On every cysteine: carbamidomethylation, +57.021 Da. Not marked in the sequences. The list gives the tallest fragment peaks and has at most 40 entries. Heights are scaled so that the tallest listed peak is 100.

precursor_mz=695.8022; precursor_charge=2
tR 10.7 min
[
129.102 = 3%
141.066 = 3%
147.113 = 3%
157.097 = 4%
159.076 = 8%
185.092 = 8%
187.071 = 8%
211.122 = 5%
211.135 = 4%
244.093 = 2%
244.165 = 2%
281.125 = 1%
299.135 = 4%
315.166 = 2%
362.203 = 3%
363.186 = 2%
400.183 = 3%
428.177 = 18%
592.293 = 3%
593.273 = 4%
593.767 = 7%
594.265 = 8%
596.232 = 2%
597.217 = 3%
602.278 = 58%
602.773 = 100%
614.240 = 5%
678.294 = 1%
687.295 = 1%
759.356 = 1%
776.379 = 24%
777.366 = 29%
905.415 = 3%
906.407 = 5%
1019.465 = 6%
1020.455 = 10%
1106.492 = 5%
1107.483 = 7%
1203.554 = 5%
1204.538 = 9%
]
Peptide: GEPSNEPSTETN(deam)K
Estimated probability: 98%
Next best: none
Modified residues: deamidation on N12 | Calculated mass: 1389.5896 Da | Precursor error: +0.2 ppm | Matched intensity: 67% | Protein match: Zinc transporter ZIP10 (SLC39A10, Q9ULF5) | Position in protein: 207-219 | Protein's organism: Homo sapiens | Measured neutral mass: 1389.590 Da | Order not shown by the fragments: G1-E2, P7-S8, T9-E10, T11-N12
Peak annotations: {"602.77": "y11++", "777.37": "y7", "428.18": "internal EPSN", "1020.46": "y9", "1204.54": "y11", "159.08": "a2", "594.27": "y11-NH3++", "187.07": "b2", "185.09": "internal PS", "593.77": "y11-H2O++", "1107.48": "y10", "614.24": "b6", "906.41": "y8", "157.10": "internal PS-CO", "299.14": "internal PSN", "593.27": "y5", "147.11": "y1", "129.10": "y1-H2O", "597.22": "b6-NH3", "596.23": "b6-H2O", "244.09": "internal NE", "363.19": "y3", "281.13": "internal PSN-H2O", "759.36": "y7-H2O", "687.30": "p-NH3++"}

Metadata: In terms of species, the sample is from Homo sapiens. Experimental condition: strain: U2OS; material: cells; method: Q Exactive HF; fraction: F0. Proteolytic enzyme: trypsin. The data were collected using HCD fragmentation.